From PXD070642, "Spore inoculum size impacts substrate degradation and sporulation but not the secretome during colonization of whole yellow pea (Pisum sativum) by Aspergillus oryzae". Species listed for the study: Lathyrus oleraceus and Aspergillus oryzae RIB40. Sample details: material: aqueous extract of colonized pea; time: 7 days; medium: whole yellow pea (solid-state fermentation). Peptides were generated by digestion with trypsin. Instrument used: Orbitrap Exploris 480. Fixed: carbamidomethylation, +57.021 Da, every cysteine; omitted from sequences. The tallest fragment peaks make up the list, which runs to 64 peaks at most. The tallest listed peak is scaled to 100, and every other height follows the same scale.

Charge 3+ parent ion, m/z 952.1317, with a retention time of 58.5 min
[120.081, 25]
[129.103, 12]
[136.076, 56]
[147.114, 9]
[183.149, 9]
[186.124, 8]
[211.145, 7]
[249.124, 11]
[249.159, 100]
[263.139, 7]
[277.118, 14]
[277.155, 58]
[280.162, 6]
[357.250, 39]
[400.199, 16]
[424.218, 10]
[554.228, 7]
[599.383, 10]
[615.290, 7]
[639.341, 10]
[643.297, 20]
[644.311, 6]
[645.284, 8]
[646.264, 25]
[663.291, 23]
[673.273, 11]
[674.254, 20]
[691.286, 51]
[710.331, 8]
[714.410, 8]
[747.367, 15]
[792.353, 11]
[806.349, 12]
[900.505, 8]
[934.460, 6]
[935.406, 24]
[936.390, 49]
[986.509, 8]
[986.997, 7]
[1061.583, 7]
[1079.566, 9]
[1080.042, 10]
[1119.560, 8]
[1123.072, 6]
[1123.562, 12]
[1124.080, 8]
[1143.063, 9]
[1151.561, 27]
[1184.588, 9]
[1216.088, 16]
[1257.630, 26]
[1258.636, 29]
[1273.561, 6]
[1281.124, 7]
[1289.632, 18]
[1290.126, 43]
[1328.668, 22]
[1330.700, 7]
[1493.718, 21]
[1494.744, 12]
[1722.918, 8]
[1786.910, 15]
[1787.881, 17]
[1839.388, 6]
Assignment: YIFEGSGEGKPM[+15.9949]TLAGGNESVDLEPIK
How sure: 0.99
Chemical formula: C125H196N30O44S
Monoisotopic mass: 2853.3742 Da
Bond coverage: 13 of 26
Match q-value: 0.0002
Protein: DNA, SC111 (AO090701000238, Q2U8Z1)
Location: 48-74
Taxon: Aspergillus oryzae
Order not shown by the fragments: Y1-I2, S6-E8, G9-K10, P11-L14, G16-E19, S20-V21, L23-E24, P25-I26
Fragment ions: 147.114 -> y1 | 357.250 -> y3 | 599.383 -> y5 | 714.410 -> y6 | 900.505 -> y8 | 1257.630 -> y12 | 1328.668 -> y13 | 1786.910 -> y17 | 986.509 -> y19++ | 1123.072 -> y22++ | 1151.561 -> y23++ | 1216.088 -> y24++ | 1289.632 -> y25++ | 277.155 -> b2 | 424.218 -> b3 | 129.103 -> y1-H2O | 1119.560 -> y23-CH4SO++ | 1143.063 -> y23-NH3++ | 1281.124 -> y25-NH3++ | 249.159 -> a2 | 183.149 -> internal-PI-CO | 186.124 -> internal-GK | 211.145 -> internal-PI | 249.124 -> internal-FE-CO | 277.118 -> internal-FE | 120.081 -> Imm-F | 136.076 -> Imm-Y | 1258.636 -> y12 iso1 | 1290.126 -> y25++ iso1